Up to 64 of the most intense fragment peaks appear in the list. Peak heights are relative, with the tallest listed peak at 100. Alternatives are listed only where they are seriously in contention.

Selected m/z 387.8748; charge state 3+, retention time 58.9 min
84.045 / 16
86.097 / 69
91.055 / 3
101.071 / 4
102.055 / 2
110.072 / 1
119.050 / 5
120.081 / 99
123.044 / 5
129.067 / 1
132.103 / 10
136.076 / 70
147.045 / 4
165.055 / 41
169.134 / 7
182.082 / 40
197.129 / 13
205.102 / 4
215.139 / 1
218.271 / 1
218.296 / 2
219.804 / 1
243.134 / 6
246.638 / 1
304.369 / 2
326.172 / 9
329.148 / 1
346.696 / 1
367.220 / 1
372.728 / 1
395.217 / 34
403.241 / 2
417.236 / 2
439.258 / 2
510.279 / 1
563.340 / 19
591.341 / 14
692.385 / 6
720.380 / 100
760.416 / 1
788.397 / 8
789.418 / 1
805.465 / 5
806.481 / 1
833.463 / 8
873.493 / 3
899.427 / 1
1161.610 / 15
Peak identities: 182.082: y1 +Y, 329.148: y2 +F, 395.217: b3 +RTH, 246.638: b4^2+ +P, 591.341: b5 +V, 720.380: b6 +E, 833.463: b7 +I, 417.236: b7^2+, 367.220: a3, 563.340: a5, 692.385: a6, 805.465: a7, 1161.610: precursor, 169.134: int. PV-CO, 197.129: int. PV, 215.139: int. EI-CO, 243.134: int. EI, 326.172: int. PVE, 439.258: int. PVEI, 84.045: E-H2O immonium, 86.097: L/I immonium, 102.055: E immonium, 110.072: H immonium, 120.081: F immonium, 136.076: Y immonium
First choice: RTHPVEIFY
Assignment confidence: confident
PTMs: none
Theoretical neutral mass: 1160.5978 Da
Error: +4.1 ppm
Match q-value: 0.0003
Protein match: ATP-dependent RNA helicase DHX15 (DHX15, O43143)
Protein positions: 315-323
Precursor neutral mass: 1160.603 Da
Stretches of unproven order: R1-H3

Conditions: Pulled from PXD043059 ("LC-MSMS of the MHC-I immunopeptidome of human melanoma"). The sample comes from Homo sapiens. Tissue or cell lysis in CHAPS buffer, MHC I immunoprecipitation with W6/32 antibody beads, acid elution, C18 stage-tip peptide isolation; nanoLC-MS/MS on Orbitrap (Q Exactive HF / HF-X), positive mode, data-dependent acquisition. Sample conditions: extract: MHC class I immunoprecipitated peptides. Digestion enzyme: none used.